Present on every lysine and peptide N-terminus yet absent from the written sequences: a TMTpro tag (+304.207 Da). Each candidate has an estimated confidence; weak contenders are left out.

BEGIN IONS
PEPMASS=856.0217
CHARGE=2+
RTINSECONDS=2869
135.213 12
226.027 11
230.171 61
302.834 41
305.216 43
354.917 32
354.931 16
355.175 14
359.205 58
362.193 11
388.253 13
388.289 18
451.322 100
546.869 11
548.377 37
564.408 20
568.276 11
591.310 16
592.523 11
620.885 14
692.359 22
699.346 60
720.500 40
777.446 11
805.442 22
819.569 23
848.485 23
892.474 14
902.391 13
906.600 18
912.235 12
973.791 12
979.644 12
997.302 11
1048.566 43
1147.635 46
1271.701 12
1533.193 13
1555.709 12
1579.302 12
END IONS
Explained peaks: {"305.216": "intact tag", "451.322": "y1", "564.408": "y2", "591.310": "b3", "692.359": "b4", "720.500": "y4", "777.446": "a5", "805.442": "b5", "819.569": "y5", "892.474": "b6", "906.600": "y6", "1048.566": "b8", "1147.635": "b9"}
Suggested sequence: DGNTLSVGVIK
Reliability: 0.99
Modified residues: only the fixed ones | Chemical formula: C63[13C]14H133N15[15N]4O23 | Monoisotopic mass: 1710.0173 Da | Error: +6.8 ppm | Matched intensity: 42% | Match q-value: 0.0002 | Protein's organism: Mus musculus | Observed mass: 1710.029 Da

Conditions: The specimen is from Mus musculus. Experimental condition: run type: fraction series; material: white adipose tissue; fraction: basic pH reverse phase fraction 34. Proteolysis was carried out with trypsin. The mass spectrometer used was Q Exactive HF, with HCD as the fragmentation method.